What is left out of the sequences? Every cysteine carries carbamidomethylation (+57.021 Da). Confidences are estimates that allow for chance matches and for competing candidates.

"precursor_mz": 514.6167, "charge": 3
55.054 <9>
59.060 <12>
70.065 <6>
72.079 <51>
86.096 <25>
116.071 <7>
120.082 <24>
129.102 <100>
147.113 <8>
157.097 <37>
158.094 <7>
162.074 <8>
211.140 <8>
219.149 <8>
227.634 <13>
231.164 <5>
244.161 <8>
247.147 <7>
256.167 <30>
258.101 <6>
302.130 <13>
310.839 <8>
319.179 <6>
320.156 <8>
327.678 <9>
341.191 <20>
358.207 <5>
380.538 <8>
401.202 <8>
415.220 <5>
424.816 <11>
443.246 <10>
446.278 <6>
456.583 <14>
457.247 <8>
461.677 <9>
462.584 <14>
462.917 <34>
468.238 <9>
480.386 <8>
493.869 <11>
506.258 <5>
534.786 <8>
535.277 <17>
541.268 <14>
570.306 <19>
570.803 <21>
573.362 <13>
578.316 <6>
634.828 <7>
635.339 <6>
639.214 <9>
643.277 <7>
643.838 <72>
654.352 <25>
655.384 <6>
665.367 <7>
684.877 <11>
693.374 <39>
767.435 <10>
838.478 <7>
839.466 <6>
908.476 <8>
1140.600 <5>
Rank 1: GVVFASE(+14.02)ALLAEHGK
Reliability: 0.85
Alternatives: nothing close
Modified residues: methylation on E7 | Mass error: +2.2 ppm | Intensity explained: 59% | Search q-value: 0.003 | Neutral mass: 1540.828 Da
Fragment ions:
55.054 <9> unassigned
59.060 <12> unassigned
70.065 <6> unassigned
72.079 <51> Imm-V
86.096 <25> Imm-L/I
116.071 <7> unassigned
120.082 <24> Imm-F
129.102 <100> a2
147.113 <8> y1
157.097 <37> b2
158.094 <7> unassigned
162.074 <8> unassigned
211.140 <8> unassigned
219.149 <8> unassigned
227.634 <13> unassigned
231.164 <5> unassigned
244.161 <8> unassigned
247.147 <7> unassigned
256.167 <30> b3
258.101 <6> unassigned
302.130 <13> unassigned
310.839 <8> unassigned
319.179 <6> unassigned
320.156 <8> unassigned
327.678 <9> y6^2
341.191 <20> y3
358.207 <5> unassigned
380.538 <8> unassigned
401.202 <8> unassigned
415.220 <5> int. SE(+14.02)AL
424.816 <11> unassigned
443.246 <10> unassigned
446.278 <6> unassigned
456.583 <14> unassigned
457.247 <8> unassigned
461.677 <9> unassigned
462.584 <14> y13^3
462.917 <34> unassigned
468.238 <9> unassigned
480.386 <8> unassigned
493.869 <11> unassigned
506.258 <5> unassigned
534.786 <8> y10^2
535.277 <17> unassigned
541.268 <14> y5
570.306 <19> y11^2
570.803 <21> y11^2+i
573.362 <13> unassigned
578.316 <6> unassigned
634.828 <7> y12-18^2
635.339 <6> unassigned
639.214 <9> unassigned
643.277 <7> unassigned
643.838 <72> y12^2
654.352 <25> y6
655.384 <6> unassigned
665.367 <7> unassigned
684.877 <11> unassigned
693.374 <39> y13^2
767.435 <10> y7
838.478 <7> y8
839.466 <6> unassigned
908.476 <8> unassigned
1140.600 <5> unassigned

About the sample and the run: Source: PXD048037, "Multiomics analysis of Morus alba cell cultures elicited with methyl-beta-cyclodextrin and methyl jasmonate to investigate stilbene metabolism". Organism: Morus alba. The sample: material: suspension culture cells; extract: total protein, phenol extraction, tryptic digest; time: 48 h. Digestion enzyme: trypsin. Recorded with CID fragmentation (instrument: 6550 iFunnel Q-TOF LC/MS).